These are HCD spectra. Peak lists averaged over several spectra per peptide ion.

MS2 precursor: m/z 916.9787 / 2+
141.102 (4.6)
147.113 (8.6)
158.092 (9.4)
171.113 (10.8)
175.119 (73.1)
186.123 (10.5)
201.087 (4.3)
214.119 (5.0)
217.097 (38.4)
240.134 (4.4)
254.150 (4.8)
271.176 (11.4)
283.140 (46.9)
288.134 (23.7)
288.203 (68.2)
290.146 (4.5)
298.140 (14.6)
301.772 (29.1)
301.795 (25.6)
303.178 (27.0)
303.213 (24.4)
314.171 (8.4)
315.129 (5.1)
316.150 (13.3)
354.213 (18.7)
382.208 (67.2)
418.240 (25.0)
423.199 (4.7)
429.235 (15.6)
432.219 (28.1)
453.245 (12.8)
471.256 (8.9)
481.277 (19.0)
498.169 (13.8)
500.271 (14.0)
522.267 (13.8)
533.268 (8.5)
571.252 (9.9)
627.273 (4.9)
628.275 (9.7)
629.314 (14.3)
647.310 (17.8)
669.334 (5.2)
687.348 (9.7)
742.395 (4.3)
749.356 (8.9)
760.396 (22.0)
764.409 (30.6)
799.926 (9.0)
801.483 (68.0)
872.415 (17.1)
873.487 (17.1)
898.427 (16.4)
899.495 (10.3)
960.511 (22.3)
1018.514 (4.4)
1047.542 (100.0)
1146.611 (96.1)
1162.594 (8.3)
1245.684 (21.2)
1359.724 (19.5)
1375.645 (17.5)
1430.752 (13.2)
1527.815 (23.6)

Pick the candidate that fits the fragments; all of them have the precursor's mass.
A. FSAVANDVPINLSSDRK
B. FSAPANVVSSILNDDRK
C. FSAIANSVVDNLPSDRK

FSAPANVVSSILNDDRK (B).

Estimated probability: 99%
Peak assignments:
147.113: y1
186.123: int(NV-CO)
214.119: int(NV)
217.097: b2-H2O
240.134: int(APA)
283.140: int(PAN)
288.134: b3-H2O
303.213: y2
382.208: int(PANV)
418.240: y3
481.277: int(PANVV)
533.268: y4
571.252: b6-NH3
647.310: y5
669.334: b7-H2O
687.348: b7
760.396: y6
764.409: y14^2
799.926: y15^2
873.487: y7
1047.542: y9
1146.611: y10
1245.684: y11
1359.724: y12
1430.752: y13
1527.815: y14